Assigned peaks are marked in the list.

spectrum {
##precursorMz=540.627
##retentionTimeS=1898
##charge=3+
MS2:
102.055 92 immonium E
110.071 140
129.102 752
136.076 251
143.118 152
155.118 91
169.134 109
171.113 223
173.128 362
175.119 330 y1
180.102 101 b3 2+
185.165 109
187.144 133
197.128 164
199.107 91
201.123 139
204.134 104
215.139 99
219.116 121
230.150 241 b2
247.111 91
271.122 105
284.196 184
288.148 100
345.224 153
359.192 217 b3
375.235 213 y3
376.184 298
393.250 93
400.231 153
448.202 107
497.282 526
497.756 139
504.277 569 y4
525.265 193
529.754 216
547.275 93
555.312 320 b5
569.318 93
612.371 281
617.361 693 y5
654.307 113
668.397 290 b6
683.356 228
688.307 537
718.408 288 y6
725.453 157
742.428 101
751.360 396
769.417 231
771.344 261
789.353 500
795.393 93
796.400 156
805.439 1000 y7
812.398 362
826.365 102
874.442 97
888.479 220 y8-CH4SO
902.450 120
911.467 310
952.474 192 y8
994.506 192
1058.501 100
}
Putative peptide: TKEPVIM(ox)STLETVR (confidence 0.99)
PTMs: oxidation on M7
Elemental formula: C69H122N18O24S
Precursor neutral mass: 1618.859 Da
Order not shown by the fragments: T1-K2, P4-V5, T12-V13
Looks chimeric with: MRPSTDTITVM(ox)VENSHGLR/4 at m/z 540.77, with b2 at 288.148, y3 at 345.224, y5 at 569.318, y6 at 683.356, b6 at 688.307, b7 at 789.353, y7 at 812.398, y8 at 911.467, y9 at 1058.501

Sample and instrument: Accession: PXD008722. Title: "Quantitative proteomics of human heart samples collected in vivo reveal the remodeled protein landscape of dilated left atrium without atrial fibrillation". Sample organism: Homo sapiens. Sample conditions: material: right atrium biopsy; clinical group: mitral valve regurgitation; fraction: 1. The digest was prepared with trypsin. The mass spectrometer used was Q Exactive, with HCD as the fragmentation method.